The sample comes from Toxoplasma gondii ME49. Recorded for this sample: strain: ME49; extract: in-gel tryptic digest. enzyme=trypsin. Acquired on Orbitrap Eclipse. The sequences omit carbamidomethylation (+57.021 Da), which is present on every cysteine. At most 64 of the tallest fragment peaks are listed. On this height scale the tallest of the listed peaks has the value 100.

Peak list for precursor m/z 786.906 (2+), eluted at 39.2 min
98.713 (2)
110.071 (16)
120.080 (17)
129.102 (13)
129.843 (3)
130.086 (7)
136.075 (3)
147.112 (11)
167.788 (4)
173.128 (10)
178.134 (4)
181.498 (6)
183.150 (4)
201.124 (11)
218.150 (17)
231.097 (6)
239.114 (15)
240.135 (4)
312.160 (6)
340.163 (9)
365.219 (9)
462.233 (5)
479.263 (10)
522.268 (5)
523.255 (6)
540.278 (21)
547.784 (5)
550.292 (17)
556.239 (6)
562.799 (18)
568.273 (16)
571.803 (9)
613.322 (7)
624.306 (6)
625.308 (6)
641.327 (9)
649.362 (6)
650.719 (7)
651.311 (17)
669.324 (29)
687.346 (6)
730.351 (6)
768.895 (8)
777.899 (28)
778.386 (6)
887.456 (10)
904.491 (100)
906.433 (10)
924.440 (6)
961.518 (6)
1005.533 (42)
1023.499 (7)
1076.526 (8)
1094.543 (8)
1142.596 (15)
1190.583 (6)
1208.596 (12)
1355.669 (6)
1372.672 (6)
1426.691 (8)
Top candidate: LSETHTPASVANFAK (99%)
Molecular formula: C69H109N19O23
Monoisotopic mass: 1571.7944 Da
Share of listed intensity explained: 87%
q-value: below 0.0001
Protein match: Translocation protein SEC62 (TGME49_293570, S8GVG0)
Taxon: Toxoplasma gondii
Precursor neutral mass: 1571.797 Da
Stretches of unproven order: E3-T4, P7-S9
What each peak is:
  110.071 imm. H
  120.080 imm. F
  129.102 y1-H2O
  130.086 y1-NH3
  147.112 y1
  173.128 a2
  201.124 b2
  218.150 y2
  231.097 internal-ET
  239.114 internal-TH
  312.160 b3-H2O
  340.163 internal-THT
  365.219 y3
  462.233 y4-NH3
  479.263 y4
  540.278 a5
  547.784 b11²⁺
  550.292 y5
  562.799 y11-H2O²⁺
  568.273 b5
  571.803 y11²⁺
  613.322 y12-H2O²⁺
  641.327 a6
  649.362 y6
  651.311 b6-H2O
  669.324 b6
  730.351 y14²⁺
  777.899 p-H2O²⁺
  778.386 p-NH3²⁺
  887.456 y9-NH3
  904.491 y9
  906.433 b9-H2O
  924.440 b9
  1005.533 y10
  1023.499 b10
  1076.526 b11-H2O
  1094.543 b11
  1142.596 y11
  1190.583 b12-H2O
  1208.596 b12
  1355.669 b13
  1372.672 y13
  1426.691 b14